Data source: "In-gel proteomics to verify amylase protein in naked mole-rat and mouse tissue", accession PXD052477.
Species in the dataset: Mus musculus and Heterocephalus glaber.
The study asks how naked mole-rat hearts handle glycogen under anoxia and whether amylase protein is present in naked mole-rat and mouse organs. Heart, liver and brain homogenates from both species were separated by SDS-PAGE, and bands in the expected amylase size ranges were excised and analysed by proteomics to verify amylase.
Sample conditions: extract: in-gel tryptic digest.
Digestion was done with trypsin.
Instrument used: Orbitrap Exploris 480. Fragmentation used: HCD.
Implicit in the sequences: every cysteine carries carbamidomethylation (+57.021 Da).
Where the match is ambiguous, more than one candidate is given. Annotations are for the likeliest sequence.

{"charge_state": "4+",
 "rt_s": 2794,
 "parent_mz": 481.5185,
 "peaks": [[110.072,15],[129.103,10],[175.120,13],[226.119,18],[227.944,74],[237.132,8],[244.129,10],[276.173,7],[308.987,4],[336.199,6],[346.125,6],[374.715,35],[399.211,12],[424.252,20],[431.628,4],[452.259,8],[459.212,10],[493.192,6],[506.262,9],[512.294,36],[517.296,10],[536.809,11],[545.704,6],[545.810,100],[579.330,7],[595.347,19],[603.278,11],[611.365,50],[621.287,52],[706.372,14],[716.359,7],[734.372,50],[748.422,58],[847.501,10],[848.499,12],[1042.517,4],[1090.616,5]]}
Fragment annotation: 175.120 = y1 +R | 399.211 = y3 +SH | 512.294 = y4 +L | 611.365 = y5 +V | 748.422 = y6 +H | 374.715 = y6²⁺ | 847.501 = y7 +V | 424.252 = y7²⁺ | 517.296 = y9²⁺ +SV | 1090.616 = y10 +G | 545.810 = y10²⁺ | 595.347 = y11²⁺ +V | 276.173 = b2 +KF | 506.262 = b4 +TE | 621.287 = b5 +D | 734.372 = b6 +L | 536.809 = y10-H2O²⁺ | 603.278 = b5-H2O | 716.359 = b6-H2O | 226.119 = int VGS-H2O | 244.129 = int VGS | 346.125 = int TED | 459.212 = int TEDL | 493.192 = int FTED | 110.072 = imm(H)
Candidates:
* KFTEDLVGSVVHVLSHR - 99%
Modified residues: none | Precursor mass error: +3.9 ppm | Bond coverage: 12 of 16 | Order not shown by the fragments: K1-F2, T3-E4, S9-V10, S15-H16